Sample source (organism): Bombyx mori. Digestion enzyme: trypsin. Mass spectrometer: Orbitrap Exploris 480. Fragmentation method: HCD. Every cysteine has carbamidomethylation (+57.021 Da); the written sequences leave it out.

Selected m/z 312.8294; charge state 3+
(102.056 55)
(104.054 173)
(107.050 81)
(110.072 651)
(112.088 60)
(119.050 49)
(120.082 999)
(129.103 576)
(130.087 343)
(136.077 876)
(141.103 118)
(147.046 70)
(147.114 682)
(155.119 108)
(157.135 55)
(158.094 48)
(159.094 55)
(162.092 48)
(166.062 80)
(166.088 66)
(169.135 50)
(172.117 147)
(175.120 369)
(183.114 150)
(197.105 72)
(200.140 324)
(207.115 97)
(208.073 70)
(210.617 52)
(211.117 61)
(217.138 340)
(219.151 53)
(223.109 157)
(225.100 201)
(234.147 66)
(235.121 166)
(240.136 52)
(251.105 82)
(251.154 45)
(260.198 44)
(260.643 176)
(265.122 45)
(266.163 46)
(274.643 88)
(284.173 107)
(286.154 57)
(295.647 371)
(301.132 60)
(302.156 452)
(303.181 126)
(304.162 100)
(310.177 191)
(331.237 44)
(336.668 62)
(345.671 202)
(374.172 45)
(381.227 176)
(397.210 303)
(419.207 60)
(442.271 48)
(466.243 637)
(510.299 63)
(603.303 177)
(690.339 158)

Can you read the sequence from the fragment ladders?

Converting the precursor at m/z 312.8294 (3+) to neutral mass gives 935.466 Da.

y series, read from the C-terminus, beginning at water plus a proton (19.018):
y1 175.120: +156.102 = R
y2 303.181: +128.061 = Q
y3 466.243: +163.062 = Y
y4 603.303: +137.060 = H
y5 690.339: +87.036 = S
MH+ minus the last y ion: 246.13 = possibly F + V

Together the steps give (246.13 Da)SHYQR, with each open stretch written as its mass.

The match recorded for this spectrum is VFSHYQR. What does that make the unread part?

246.13: VF, 246.137 by calculation
Its calculated mass is 935.461 Da, and the precursor gives 935.466.

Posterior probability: 0.99
Fragment annotation: [(110.072, "H immonium"), (112.088, "R-NH3 immonium"), (120.082, "F immonium"), (136.077, "Y immonium"), (158.094, "y1-NH3"), (175.120, "y1"), (197.105, "int. SH-CO"), (219.151, "a2"), (225.100, "int. SH"), (286.154, "y2-NH3"), (301.132, "int. HY"), (302.156, "y4 2+"), (303.181, "y2"), (336.668, "y5-H2O 2+"), (345.671, "y5 2+"), (419.207, "y6 2+"), (466.243, "y3"), (603.303, "y4"), (690.339, "y5")]